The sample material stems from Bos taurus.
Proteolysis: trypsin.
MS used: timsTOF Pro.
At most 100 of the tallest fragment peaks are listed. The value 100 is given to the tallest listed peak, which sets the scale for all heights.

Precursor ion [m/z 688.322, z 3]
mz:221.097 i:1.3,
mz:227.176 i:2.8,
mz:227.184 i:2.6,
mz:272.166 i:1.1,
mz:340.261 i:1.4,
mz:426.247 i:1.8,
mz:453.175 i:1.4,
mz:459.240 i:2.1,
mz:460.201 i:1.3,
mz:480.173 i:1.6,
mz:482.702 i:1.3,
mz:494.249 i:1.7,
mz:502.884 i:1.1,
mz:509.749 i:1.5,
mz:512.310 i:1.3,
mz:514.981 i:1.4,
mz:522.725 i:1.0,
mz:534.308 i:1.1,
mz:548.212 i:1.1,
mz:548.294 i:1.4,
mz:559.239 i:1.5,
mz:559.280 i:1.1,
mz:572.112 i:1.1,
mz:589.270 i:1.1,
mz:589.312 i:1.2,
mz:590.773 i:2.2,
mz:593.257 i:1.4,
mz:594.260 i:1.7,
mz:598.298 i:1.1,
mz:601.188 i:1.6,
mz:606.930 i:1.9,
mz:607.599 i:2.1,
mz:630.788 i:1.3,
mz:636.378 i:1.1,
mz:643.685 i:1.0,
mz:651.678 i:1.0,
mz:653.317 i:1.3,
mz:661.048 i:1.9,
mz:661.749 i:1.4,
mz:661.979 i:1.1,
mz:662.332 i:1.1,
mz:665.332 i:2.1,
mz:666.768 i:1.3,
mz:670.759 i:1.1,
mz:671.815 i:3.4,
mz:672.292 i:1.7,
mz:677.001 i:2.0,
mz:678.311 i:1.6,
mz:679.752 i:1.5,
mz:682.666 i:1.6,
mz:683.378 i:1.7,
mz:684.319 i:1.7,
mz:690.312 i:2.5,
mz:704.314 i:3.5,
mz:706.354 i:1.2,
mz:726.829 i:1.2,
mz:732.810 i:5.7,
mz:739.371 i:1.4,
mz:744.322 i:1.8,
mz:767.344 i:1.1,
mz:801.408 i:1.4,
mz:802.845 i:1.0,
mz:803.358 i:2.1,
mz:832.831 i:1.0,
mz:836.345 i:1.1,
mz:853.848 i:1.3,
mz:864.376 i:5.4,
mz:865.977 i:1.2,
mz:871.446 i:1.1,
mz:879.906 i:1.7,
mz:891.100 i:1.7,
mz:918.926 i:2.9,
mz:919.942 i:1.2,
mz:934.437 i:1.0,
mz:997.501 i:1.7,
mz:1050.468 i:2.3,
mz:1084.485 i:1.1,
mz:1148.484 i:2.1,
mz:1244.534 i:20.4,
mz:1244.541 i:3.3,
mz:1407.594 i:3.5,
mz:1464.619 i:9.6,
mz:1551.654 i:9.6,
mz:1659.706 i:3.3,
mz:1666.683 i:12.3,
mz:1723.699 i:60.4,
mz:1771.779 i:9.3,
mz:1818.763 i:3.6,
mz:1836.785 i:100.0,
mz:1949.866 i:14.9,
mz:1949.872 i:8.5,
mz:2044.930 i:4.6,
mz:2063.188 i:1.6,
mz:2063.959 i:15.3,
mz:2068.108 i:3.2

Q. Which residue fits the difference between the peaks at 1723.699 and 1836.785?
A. Measured gap 113.086 versus residue mass 113.084: a match to leucine or isoleucine (L/I).

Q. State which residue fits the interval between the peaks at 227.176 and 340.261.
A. For a gap of 113.085, the match is leucine or isoleucine (L/I), with residue mass 113.084.

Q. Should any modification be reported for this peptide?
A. Yes, as follows: oxidation on M16.

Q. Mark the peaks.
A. y10 = 1244.534, y11 +Y = 1407.594, y12 +G = 1464.619, y12²⁺ = 732.810, y13 +S = 1551.654, y14 +D = 1666.683, y15 +G = 1723.699, y16 +I = 1836.785, y17 +L = 1949.866, b2 +IL = 227.176, b3 +I = 340.261, b5 +GD = 512.310, y15-CH4SO = 1659.706, y15-NH3²⁺ = 853.848, y16-H2O = 1818.763, b8-H2O = 801.408

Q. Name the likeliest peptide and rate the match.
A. ILIGDSGYPSQESQEM[Oxidation]HR, probability 99%

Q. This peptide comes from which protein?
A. Protein-arginine deiminase type-4 (PADI4, E1BCN3), residues 508 to 525.